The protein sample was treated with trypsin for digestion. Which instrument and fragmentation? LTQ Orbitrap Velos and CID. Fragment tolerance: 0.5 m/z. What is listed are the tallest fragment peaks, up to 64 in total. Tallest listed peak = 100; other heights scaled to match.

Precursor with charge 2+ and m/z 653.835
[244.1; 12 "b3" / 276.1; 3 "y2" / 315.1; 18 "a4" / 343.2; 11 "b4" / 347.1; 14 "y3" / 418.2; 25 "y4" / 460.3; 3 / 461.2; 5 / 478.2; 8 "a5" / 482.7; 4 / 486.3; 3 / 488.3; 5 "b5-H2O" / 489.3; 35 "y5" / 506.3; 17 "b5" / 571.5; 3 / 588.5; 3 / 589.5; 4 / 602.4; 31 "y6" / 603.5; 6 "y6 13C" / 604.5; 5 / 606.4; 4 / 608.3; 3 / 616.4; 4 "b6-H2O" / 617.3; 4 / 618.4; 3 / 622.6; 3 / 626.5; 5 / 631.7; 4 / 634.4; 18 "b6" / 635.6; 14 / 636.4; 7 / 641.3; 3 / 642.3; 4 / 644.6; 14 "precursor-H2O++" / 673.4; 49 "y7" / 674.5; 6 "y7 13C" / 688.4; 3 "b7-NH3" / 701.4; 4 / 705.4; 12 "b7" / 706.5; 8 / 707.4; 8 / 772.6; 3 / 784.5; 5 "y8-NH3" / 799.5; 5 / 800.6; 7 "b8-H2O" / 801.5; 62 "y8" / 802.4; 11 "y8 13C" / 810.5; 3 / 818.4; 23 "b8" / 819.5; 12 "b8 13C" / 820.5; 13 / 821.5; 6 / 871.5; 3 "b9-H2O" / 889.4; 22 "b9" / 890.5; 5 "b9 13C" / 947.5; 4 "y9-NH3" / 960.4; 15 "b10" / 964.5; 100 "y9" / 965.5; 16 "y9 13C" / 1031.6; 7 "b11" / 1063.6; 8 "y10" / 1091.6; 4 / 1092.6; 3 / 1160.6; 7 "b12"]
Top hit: AGDVYQALAAAEK [99%]
Modified residues: none
Intensity explained: 81%
Bond coverage: 10 of 12
Observed mass: 1305.655 Da
Order not shown by the fragments: A1-D3